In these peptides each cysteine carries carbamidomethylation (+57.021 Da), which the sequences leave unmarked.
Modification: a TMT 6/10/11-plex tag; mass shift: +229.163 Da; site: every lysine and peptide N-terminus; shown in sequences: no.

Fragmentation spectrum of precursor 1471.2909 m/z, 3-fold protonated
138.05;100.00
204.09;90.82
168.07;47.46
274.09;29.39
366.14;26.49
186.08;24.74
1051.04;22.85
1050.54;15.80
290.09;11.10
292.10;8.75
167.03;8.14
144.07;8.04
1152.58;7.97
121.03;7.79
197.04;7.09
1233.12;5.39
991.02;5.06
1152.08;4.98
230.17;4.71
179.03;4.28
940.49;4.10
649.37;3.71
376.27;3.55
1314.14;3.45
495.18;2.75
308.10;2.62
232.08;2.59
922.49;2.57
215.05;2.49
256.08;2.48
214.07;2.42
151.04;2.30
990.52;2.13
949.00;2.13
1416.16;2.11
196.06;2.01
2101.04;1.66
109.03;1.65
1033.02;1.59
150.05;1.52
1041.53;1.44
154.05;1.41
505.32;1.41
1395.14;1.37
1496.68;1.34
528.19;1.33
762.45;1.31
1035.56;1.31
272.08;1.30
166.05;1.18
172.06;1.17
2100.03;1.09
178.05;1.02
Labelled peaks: 138.05: oxonium HexNAc fragment, 144.07: oxonium HexNAc fragment, 168.07: oxonium HexNAc-2H2O, 186.08: oxonium HexNAc-H2O, 204.09: oxonium HexNAc, 230.17: tag ion, 366.14: oxonium HexHexNAc, 376.27: y1, 505.32: y2, 528.19: oxonium Hex2HexNAc, 649.37: y4, 762.45: y5, 922.49: y6, 949.00: Y0^2+, 1035.56: y7, 1050.54: Y1^2+, 1051.04: Y1^2+ iso1, 1152.08: Y2^2+, 1152.58: Y2^2+ iso1, 1233.12: Y3^2+, 1314.14: Y4^2+, 1395.14: Y5^2+, 2100.03: Y1, 2101.04: Y1 iso1
Possible identities: {"NSSLCALCIGSEK plus an N-glycan near 2515 Da; its composition is open": 0.90}
Observed mass: 4410.851 Da

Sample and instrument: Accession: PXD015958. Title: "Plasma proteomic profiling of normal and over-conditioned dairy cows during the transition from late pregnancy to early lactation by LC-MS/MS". Derived from Bos taurus. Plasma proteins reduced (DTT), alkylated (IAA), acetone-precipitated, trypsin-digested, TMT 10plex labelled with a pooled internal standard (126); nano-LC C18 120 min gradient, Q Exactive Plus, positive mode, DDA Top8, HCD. Sample conditions: strain: Holstein; material: blood plasma. Proteolysis was carried out with trypsin. The instrument used was Q Exactive Plus.